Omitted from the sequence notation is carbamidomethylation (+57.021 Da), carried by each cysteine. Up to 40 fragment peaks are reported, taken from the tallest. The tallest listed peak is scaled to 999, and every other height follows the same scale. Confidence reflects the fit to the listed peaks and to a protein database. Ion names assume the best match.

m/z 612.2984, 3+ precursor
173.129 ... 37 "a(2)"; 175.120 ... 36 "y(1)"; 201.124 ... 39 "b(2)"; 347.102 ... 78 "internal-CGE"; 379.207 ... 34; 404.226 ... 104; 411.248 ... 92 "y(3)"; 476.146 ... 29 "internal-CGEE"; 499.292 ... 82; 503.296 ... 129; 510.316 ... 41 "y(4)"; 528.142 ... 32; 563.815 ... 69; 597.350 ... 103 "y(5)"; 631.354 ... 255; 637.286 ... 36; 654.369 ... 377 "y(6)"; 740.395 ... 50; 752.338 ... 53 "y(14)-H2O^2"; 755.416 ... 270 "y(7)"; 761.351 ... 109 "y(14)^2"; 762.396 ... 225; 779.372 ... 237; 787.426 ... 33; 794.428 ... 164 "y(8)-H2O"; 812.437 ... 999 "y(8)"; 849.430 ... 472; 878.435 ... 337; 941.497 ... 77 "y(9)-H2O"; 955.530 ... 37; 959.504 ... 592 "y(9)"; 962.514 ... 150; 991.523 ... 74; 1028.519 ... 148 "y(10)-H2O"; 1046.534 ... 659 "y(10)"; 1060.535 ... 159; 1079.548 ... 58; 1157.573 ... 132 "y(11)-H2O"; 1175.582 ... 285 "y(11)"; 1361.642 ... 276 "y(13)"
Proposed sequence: ISICGEESFGTGSVHVR
Estimated confidence: very strong
Theoretical neutral mass: 1833.8679 Da
Precursor error: +3.0 ppm
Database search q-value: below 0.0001
Protein: phosphoglucomutase (alpha-D-glucose-1,6-bisphosphate-dependent) (BN1205_033350, A0A0F7USE7)
Order not shown by the fragments: I1-S2, G5-E6, H15-V16

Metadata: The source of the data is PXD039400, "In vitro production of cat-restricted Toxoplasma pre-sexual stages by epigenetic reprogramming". Organisms in this study: Homo sapiens and Toxoplasma gondii RH. Experimental condition: strain: RH AP2XII-1 mAID / AP2XI-2 mAID; material: infected human foreskin fibroblast cells; genotype: AP2XII-1 and AP2XI-2 conditional double knockdown (auxin-inducible degron); treatment: indole-3-acetic acid (AP2 depletion); time: 48 h; medium: DMEM with 10% fetal bovine serum. The proteins had been digested by trypsin. Instrument for these spectra: Q Exactive HF.